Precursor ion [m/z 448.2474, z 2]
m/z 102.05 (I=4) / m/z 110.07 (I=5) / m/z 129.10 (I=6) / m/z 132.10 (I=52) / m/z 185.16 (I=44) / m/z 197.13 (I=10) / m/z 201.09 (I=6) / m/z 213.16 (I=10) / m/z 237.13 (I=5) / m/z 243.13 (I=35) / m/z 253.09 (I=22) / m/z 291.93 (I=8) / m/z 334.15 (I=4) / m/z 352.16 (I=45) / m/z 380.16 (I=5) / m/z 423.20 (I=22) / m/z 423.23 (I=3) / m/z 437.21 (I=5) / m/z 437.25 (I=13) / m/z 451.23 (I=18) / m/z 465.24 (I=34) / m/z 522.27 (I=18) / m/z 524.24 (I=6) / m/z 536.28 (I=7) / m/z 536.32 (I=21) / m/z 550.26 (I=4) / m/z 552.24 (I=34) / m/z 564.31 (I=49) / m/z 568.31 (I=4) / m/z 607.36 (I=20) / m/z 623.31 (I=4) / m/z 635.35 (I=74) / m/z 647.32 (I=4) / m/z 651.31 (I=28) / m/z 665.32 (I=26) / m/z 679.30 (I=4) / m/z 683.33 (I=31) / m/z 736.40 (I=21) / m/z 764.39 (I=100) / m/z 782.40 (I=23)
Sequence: LVDHVAEL - firm
Molecular formula: C40H66N10O13
Intensity explained: 83%
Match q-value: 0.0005
Taxon: Homo sapiens
Measured neutral mass: 894.480 Da
Assigned peaks: y1 at 132.10, y5 at 568.31, y6 at 683.33, y7 at 782.40, b2 at 213.16, b4 at 465.24, b5 at 564.31, b6 at 635.35, b7 at 764.39, y2-18 at 243.13, y6-18 at 665.32, a2 at 185.16, a4 at 437.25, a5 at 536.32, a6 at 607.36, a7 at 736.40, int(AE) at 201.09, int(HV) at 237.13, int(DH) at 253.09, int(VDH) at 352.16, int(DHVA) at 423.20, int(HVAE) at 437.21, int(VDHV) at 451.23, imm(E) at 102.05, imm(H) at 110.07

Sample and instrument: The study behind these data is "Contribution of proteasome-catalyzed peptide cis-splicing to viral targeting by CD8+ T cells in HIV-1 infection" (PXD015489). The sample analysed here came from Homo sapiens. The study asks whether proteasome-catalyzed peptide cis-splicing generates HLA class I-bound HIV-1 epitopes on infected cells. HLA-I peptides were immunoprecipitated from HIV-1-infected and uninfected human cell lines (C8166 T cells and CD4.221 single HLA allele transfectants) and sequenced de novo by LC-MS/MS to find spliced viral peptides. Experimental condition: strain: C8166; material: T cell line cells; treatment: uninfected; extract: HLA class I-bound peptides (W6/32 immunoprecipitation). Digestion enzyme: none used. Mass spectrometer used: Orbitrap Fusion Lumos.